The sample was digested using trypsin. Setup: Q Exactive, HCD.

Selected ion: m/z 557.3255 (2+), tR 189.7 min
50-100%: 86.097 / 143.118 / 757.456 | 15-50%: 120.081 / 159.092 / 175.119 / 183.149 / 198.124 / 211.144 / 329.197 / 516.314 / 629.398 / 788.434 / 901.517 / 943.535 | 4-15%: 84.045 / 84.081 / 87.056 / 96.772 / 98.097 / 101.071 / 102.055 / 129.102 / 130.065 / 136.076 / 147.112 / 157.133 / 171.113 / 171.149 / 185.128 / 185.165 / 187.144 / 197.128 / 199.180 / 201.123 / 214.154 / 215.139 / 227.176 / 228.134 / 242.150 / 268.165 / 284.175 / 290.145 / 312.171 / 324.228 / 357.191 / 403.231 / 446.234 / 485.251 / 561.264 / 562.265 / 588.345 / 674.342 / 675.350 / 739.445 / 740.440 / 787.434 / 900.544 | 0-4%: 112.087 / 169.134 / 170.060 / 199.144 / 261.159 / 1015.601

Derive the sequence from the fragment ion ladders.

At charge 2+, a precursor m/z of 557.3255 gives a neutral mass of 1112.636 Da.

y series read C-terminus first; origin at water plus a proton (19.018):
y1 175.119: +156.101 = R
y2 290.145: +115.026 = D
y3 403.231: +113.086 = L/I
y4 516.314: +113.083 = L/I
y5 629.398: +113.084 = L/I
y6 757.456: +128.058 = Q
y7 943.535: +186.079 = W
Taking the last y ion from MH+ leaves 170.11 = L/I with the terminal +57.02

In the b series, reading runs from the N-terminus and begins at a proton (1.007):
b1 171.113: +170.106 = L/I with the terminal +57.02
b2 357.191: +186.078 = W
b3 485.251: +128.060 = Q

For the matched peptide, (cam)-LWQILLDR, the calculated mass is 1112.634 Da. These steps cannot tell L from I.

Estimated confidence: fairly high
Peaks accounted for: y1 = 175.119, y2 = 290.145, y3 = 403.231, y4 = 516.314, y5 = 629.398, y6 = 757.456, y7 = 943.535, b1 = 171.113, b2 = 357.191, b3 = 485.251, y6-18 = 739.445, a1 = 143.118, a2 = 329.197, IL-28 internal = 199.180, QI-28 internal = 214.154, IL internal = 227.176, QI internal = 242.150, imm Q-17 = 84.045, imm L/I = 86.097, imm Q = 101.071, imm R-17 = 112.087, imm W = 159.092